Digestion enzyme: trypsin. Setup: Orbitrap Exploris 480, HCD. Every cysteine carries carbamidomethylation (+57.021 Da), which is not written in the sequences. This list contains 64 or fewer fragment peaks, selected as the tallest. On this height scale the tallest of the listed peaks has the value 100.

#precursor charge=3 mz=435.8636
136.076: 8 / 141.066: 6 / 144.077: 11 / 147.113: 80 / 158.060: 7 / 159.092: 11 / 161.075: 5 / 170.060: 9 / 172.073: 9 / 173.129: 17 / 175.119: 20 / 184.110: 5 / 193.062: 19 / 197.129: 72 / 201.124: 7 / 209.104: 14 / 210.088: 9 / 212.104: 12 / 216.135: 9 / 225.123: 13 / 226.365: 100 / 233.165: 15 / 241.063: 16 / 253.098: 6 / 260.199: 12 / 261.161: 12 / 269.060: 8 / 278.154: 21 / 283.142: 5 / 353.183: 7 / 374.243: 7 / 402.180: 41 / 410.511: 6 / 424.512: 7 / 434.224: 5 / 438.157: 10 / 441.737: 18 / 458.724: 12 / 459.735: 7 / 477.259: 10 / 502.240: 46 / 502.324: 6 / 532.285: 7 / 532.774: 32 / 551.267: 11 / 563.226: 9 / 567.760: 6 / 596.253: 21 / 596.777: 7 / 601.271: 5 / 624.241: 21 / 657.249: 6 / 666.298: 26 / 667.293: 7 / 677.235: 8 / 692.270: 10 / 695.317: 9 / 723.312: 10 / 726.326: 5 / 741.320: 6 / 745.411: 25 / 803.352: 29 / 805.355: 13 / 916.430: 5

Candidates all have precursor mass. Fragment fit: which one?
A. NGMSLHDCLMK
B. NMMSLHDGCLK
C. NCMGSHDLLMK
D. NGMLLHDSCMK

Answer: A, NGMSLHDCLMK.

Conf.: high, 99%
Assignments:
ion	m/z
y1	147.11
y8^2	502.24
y6^2	402.18
y6	803.35
y5	666.30
y2	278.15
y7^2	458.72
y4	551.27
a2	144.08
b2	172.07
y9^2	567.76
y7	916.43